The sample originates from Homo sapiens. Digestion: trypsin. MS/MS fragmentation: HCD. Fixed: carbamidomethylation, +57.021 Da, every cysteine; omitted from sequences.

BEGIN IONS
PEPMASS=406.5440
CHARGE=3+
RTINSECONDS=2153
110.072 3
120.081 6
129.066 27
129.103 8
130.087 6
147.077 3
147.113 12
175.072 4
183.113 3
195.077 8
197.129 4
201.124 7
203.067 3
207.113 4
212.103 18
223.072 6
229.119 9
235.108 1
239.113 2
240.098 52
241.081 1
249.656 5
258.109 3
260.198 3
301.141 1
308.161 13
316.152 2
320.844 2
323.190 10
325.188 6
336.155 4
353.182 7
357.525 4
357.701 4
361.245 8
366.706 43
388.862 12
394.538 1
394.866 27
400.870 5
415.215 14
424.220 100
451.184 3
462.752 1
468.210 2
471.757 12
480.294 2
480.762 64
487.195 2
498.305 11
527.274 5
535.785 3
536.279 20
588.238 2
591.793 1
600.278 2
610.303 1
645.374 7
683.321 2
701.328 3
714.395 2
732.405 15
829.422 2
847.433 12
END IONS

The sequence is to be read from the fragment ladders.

The precursor is at m/z 406.5440, its charge is 3+, and its neutral mass is 1216.610 Da.

Stepping through the y ions from the C-terminus, beginning from water plus a proton (19.018):
y1 147.113: +128.095 = K
y2 260.198: +113.085 = L/I
y3 361.245: +101.047 = T
y4 498.305: +137.060 = H
y5 645.374: +147.069 = F
y6 732.405: +87.031 = S
y7 847.433: +115.028 = D
Interval from the last y ion to the full peptide (MH+): 370.18 = unidentified residues

These singly charged ions give only part of the sequence: <370.18>DSFHTLK. Leu and Ile weigh the same, so both are written L.

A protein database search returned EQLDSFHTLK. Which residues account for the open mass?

EQL weighs 370.185, for the gap of 370.18.
Its calculated mass is 1216.609 Da, and the precursor gives 1216.610.

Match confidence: firm
What each peak is:
m/z 147.113: y1
m/z 260.198: y2
m/z 361.245: y3
m/z 498.305: y4
m/z 249.656: y4^2
m/z 645.374: y5
m/z 323.190: y5^2
m/z 732.405: y6
m/z 366.706: y6^2
m/z 847.433: y7
m/z 424.220: y7^2
m/z 480.762: y8^2
m/z 320.844: y8^3
m/z 258.109: b2
m/z 129.103: y1-18
m/z 130.087: y1-17
m/z 480.294: y4-18
m/z 714.395: y6-18
m/z 357.701: y6-18^2
m/z 829.422: y7-18
m/z 415.215: y7-18^2
m/z 471.757: y8-18^2
m/z 535.785: y9-18^2
m/z 536.279: y9-17^2
m/z 240.098: b2-18
m/z 241.081: b2-17
m/z 353.182: b3-18
m/z 468.210: b4-18
m/z 400.870: precursor-17^3
m/z 175.072: int(DS-28)
m/z 201.124: int(LD-28)
m/z 203.067: int(DS)
m/z 207.113: int(SF-28)
m/z 229.119: int(LD)
m/z 235.108: int(SF)
m/z 239.113: int(HT)
m/z 316.152: int(LDS)
m/z 487.195: int(DSFH)
m/z 110.072: imm H
m/z 120.081: imm F